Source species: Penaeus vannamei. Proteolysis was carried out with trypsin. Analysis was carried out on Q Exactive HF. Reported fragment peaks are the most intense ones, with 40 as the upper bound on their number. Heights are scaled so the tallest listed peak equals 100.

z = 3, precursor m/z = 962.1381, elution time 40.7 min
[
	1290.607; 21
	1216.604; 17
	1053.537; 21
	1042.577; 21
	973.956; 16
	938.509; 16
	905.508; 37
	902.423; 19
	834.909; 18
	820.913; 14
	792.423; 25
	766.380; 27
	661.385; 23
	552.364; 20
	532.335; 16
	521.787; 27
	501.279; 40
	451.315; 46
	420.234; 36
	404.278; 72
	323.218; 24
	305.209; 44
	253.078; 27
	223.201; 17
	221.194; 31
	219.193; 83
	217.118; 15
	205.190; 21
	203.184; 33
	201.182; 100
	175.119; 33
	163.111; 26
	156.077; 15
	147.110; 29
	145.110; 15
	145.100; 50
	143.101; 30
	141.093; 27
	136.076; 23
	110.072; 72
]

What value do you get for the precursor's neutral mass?
Using (m/z − 1.00728) × 3, the mass is 2883.392 Da.

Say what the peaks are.
y1 = 451.315, y2 = 552.364, y5 = 938.509, y6 = 1053.537, y7 = 1216.604, b1 = 404.278, b2 = 532.335, b3 = 661.385, b4 = 792.423, b5 = 905.508, b6 = 1042.577, b6^2 = 521.787, b10^2 = 766.380, b11^2 = 834.909, b13^2 = 973.956, immonium H = 110.072, immonium Y = 136.076

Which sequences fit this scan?
1. (+304.21)-VQEMLHIC(+57.02)TDHYDQEETK(+304.21) - 0.99

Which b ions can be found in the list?
b1, b2, b3, b4, b5, b6, b10, b11 and b13.

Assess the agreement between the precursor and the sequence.
The mass error is -2.3 ppm, as the calculated m/z is 962.1404.